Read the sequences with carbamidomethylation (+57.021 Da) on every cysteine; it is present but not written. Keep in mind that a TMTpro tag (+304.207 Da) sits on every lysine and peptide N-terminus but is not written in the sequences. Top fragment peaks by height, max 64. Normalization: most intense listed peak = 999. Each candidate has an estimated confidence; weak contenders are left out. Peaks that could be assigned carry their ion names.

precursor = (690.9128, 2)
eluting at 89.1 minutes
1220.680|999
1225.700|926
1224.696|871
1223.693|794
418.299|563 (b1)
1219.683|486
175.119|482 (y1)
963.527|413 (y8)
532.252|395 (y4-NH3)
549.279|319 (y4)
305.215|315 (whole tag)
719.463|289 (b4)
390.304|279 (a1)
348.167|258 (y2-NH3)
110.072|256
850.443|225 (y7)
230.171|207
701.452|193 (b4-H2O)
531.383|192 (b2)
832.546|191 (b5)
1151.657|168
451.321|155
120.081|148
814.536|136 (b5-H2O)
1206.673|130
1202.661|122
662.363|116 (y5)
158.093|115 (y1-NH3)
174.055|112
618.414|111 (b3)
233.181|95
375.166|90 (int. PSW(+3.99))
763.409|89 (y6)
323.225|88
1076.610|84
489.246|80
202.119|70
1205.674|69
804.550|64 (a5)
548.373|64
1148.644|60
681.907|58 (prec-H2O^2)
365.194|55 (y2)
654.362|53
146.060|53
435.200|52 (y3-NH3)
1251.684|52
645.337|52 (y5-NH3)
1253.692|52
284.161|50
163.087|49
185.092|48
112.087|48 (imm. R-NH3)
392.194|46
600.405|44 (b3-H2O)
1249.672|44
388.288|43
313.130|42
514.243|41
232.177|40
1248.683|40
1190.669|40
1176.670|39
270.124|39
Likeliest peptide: IISTLPSW(+3.99)R
Confidence: 90%
Modifications: oxidation to kynurenine on W8; Molecular formula: C57[13C]7H106N14[15N]2O17; Calculated mass: 1379.8097 Da; Mass error: +0.9 ppm; Matched intensity: 43%; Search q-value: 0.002; Protein's organism: Homo sapiens; Stretches of unproven order: P6-S7

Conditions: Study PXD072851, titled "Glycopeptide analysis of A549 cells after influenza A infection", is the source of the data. The sample: organism: Homo sapiens; influenza A virus; strain: A549; material: cells; fraction: F13. Peptides were produced with trypsin as the protease. The peptide ions were fragmented by HCD.